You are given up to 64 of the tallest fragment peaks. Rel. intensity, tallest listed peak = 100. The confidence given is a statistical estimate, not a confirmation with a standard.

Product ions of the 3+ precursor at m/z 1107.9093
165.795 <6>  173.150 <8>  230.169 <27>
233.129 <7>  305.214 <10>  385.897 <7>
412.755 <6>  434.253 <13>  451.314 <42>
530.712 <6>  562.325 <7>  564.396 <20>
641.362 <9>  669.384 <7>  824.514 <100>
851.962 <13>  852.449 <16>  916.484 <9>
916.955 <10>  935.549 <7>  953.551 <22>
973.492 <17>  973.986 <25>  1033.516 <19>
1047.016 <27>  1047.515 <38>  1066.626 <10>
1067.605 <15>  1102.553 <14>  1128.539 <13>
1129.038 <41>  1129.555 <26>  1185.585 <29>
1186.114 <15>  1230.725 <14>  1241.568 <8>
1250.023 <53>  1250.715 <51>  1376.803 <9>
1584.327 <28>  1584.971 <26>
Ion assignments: y1 at 451.314, y2 at 564.396, y4 at 824.514, y4²⁺ at 412.755, y5 at 953.551, y6 at 1066.626, y8 at 1376.803, b1 at 434.253, b2 at 562.325, b5²⁺ at 641.362, b8²⁺ at 851.962, b9²⁺ at 916.484, b10²⁺ at 973.492, b11²⁺ at 1047.016, b12²⁺ at 1128.539, y5-H2O at 935.549, whole tag at 305.214, b10²⁺ iso1 at 973.986, b11²⁺ iso1 at 1047.515
Candidate: (tmtpro)-EQWTK(tmtpro)YEEENFYLEPYLK(tmtpro)
Reliability: 0.99
Lower-ranked matches: -
Formula: C138[13C]21H232N26[15N]6O44
Mass error: -11.0 ppm
Backbone bonds with an ion: 12 of 17
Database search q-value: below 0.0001
Taxon: Homo sapiens
Observed mass: 3320.706 Da
Residues the ladder does not order: W3-K5, Y6-E8, P15-Y16

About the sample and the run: The study covers Homo sapiens and Bos taurus. The protein sample was treated with trypsin for digestion. The mass spectrometer used was Orbitrap Ascend, with HCD as the fragmentation method.